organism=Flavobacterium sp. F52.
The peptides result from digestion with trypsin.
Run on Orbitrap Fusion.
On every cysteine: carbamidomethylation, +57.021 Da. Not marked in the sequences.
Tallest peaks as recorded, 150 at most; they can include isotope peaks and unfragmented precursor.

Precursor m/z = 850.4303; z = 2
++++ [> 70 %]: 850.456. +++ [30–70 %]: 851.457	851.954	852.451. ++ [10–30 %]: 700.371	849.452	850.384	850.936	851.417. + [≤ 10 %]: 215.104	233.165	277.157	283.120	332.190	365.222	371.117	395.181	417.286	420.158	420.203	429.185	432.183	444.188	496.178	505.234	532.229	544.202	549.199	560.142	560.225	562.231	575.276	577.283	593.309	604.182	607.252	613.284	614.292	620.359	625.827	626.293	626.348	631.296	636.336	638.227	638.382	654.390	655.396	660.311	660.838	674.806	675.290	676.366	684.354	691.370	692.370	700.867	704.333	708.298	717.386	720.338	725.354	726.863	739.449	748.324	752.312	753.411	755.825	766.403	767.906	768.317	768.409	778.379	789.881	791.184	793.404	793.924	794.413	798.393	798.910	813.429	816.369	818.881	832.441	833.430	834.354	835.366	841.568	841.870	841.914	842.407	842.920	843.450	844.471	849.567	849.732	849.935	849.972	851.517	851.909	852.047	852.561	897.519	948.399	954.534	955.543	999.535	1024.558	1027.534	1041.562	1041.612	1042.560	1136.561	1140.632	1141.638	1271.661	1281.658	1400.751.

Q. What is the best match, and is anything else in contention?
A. NWQMVSGGSVHTVAVK
How sure: 99%
Alternative assignments: none

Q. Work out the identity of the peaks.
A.
m/z 283.120: b2-H2O+
m/z 429.185: b3+
m/z 532.229: a4+
m/z 560.225: b4+
m/z 636.336: y13++
m/z 654.390: y6+
m/z 691.370: y14-H2O++
m/z 700.371: y14++
m/z 700.867: y14++ M+1
m/z 793.404: y15++
m/z 841.914: parent-NH3++
m/z 897.519: y9+
m/z 954.534: y10+
m/z 955.543: y10+ M+1
m/z 1041.562: y11+
m/z 1140.632: y12+
m/z 1141.638: y12+ M+1
m/z 1271.661: y13+